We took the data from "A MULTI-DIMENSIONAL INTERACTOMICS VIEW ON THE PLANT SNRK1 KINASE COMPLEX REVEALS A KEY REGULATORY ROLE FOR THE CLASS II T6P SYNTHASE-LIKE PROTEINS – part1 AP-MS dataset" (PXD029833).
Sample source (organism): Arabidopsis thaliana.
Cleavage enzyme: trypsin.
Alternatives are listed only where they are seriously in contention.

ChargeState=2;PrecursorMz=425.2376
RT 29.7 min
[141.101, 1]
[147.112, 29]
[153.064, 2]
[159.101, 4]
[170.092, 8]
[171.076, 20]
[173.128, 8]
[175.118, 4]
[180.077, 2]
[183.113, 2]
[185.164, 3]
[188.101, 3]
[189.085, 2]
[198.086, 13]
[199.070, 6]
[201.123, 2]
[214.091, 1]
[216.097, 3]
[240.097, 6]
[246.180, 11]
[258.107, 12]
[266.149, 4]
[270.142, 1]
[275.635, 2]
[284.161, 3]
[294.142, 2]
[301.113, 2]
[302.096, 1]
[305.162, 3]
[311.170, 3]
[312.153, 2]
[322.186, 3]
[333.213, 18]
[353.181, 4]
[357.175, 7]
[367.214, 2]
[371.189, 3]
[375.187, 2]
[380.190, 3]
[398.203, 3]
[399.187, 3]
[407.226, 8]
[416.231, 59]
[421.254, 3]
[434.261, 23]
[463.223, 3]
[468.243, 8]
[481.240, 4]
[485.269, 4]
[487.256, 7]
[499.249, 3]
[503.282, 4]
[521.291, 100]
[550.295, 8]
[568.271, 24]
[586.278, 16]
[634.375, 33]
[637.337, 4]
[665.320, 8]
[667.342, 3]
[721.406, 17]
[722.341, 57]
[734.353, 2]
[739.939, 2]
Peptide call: QSLSTSVK
How sure: 99%
Could also be: none
Chemical formula: C35H64N10O14
Calculated mass: 848.4603 Da
Explained intensity: 63%
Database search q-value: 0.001
Observed mass: 848.461 Da
Order taken from the database: none
Annotated peaks:
[141.101, 1] n/a
[147.112, 29] y1
[153.064, 2] n/a
[159.101, 4] n/a
[170.092, 8] n/a
[171.076, 20] internal ST-H2O
[173.128, 8] internal SL-CO
[175.118, 4] n/a
[180.077, 2] n/a
[183.113, 2] internal SL-H2O
[185.164, 3] n/a
[188.101, 3] a2
[189.085, 2] internal ST
[198.086, 13] b2-H2O
[199.070, 6] b2-NH3
[201.123, 2] internal SL
[214.091, 1] n/a
[216.097, 3] b2
[240.097, 6] n/a
[246.180, 11] y2
[258.107, 12] n/a
[266.149, 4] n/a
[270.142, 1] n/a
[275.635, 2] n/a
[284.161, 3] n/a
[294.142, 2] n/a
[301.113, 2] n/a
[302.096, 1] n/a
[305.162, 3] n/a
[311.170, 3] b3-H2O
[312.153, 2] b3-NH3
[322.186, 3] n/a
[333.213, 18] y3
[353.181, 4] n/a
[357.175, 7] n/a
[367.214, 2] n/a
[371.189, 3] n/a
[375.187, 2] internal STSV
[380.190, 3] n/a
[398.203, 3] b4-H2O
[399.187, 3] b4-NH3
[407.226, 8] n/a
[416.231, 59] parent-H2O^2
[421.254, 3] n/a
[434.261, 23] y4
[463.223, 3] n/a
[468.243, 8] n/a
[481.240, 4] n/a
[485.269, 4] n/a
[487.256, 7] n/a
[499.249, 3] b5-H2O
[503.282, 4] y5-H2O
[521.291, 100] y5
[550.295, 8] n/a
[568.271, 24] n/a
[586.278, 16] b6-H2O
[634.375, 33] y6
[637.337, 4] n/a
[665.320, 8] n/a
[667.342, 3] n/a
[721.406, 17] y7
[722.341, 57] n/a
[734.353, 2] n/a
[739.939, 2] n/a